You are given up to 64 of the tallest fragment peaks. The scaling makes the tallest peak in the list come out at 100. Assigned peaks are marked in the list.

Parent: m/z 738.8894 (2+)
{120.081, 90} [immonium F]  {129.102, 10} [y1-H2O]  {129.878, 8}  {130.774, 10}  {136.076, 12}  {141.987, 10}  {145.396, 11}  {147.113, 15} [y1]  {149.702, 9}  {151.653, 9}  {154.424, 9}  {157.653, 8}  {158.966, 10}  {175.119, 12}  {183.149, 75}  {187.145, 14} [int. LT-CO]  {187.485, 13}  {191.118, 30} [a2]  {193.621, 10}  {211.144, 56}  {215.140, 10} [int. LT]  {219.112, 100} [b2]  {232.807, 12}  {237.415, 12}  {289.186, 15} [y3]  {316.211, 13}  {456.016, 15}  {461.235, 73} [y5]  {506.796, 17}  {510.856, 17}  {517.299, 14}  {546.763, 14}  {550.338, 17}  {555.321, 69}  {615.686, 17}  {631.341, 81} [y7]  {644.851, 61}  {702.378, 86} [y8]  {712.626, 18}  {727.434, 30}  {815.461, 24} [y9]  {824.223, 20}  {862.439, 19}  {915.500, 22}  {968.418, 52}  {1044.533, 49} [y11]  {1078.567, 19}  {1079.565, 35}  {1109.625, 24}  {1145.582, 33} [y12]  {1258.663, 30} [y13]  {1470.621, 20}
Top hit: FALTNDLAGLGDAAK (99%)
Mods: none | Calculated monoisotopic mass: 1475.7620 Da | Explained intensity: 45% | Backbone bonds with an ion: 9 of 14 | From protein: Uncharacterized protein (THSYN_21690, A0A2K8UCI6) | Protein's organism: Candidatus Thiodictyon | Order not fixed by the main ion series: F1-A2, N5-D6, G9-L10, G11-D12

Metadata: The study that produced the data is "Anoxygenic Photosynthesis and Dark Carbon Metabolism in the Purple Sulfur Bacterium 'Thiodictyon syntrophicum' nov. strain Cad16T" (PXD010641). The sample analysed here came from Candidatus Thiodictyon syntrophicum str. Cad16. Purple sulfur bacterium str. Cad16T cultures were incubated in dialysis bags in the Lake Cadagno chemocline for three months. Samples were taken during day (light) and night (dark) to compare the proteome by label-free quantitative proteomics. Experimental condition: strain: Cad16T; genome: GCA_002813775.1; material: cells from in situ dialysis bag culture; medium: autotrophic Pfennig's medium II; setting: Lake Cadagno chemocline, in situ. Digest: trypsin. How were the spectra acquired? On Q Exactive, using HCD.